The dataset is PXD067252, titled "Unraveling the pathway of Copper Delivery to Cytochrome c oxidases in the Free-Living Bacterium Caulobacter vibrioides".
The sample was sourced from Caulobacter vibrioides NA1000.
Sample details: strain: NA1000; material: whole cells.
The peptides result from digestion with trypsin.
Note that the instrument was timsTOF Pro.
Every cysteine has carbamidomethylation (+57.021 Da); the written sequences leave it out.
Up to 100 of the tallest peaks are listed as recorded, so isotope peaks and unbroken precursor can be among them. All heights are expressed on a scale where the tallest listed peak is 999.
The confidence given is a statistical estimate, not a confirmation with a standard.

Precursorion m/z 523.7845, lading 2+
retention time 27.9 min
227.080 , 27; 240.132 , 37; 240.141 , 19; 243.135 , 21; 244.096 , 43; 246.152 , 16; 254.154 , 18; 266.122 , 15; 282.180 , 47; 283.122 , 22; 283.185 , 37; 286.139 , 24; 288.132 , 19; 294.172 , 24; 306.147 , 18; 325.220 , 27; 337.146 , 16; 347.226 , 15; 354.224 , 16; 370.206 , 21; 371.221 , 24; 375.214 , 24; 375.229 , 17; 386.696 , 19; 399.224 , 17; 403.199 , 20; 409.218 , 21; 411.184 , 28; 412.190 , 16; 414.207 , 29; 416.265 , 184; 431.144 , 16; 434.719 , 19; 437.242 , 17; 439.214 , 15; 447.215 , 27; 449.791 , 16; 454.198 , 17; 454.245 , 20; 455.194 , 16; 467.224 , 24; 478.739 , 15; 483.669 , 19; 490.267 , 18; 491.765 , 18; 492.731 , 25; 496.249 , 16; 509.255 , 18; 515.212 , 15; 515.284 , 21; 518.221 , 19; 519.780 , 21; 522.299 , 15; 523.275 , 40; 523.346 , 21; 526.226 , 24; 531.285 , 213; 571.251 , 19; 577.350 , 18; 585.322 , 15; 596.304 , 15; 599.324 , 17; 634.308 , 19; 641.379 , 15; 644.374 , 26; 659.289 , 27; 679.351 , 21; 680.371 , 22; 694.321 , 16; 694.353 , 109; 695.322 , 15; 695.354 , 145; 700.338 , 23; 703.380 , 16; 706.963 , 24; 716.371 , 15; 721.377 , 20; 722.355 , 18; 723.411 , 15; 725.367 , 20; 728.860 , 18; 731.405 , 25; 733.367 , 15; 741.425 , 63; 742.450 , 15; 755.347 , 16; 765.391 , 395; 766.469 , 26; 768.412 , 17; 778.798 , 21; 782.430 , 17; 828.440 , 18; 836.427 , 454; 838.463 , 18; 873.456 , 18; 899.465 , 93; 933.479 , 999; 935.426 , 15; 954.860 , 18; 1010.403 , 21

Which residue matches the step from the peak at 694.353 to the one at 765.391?
The two peaks differ by 71.038; this matches alanine (A), residue mass 71.037.

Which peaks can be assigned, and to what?
416.265 y4; 531.285 y5 +D; 694.353 y6 +Y; 765.391 y7 +A; 836.427 y8 +A; 933.479 y9 +P; 282.180 b3 +LPA; 240.132 internal PAA; 306.147 internal AAY; 403.199 internal PAAY; 518.221 internal PAAYD

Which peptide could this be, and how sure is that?
LPAAYDAGIR
Conf.: 99%

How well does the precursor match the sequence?
Calc. m/z 523.7851, error -1.1 ppm.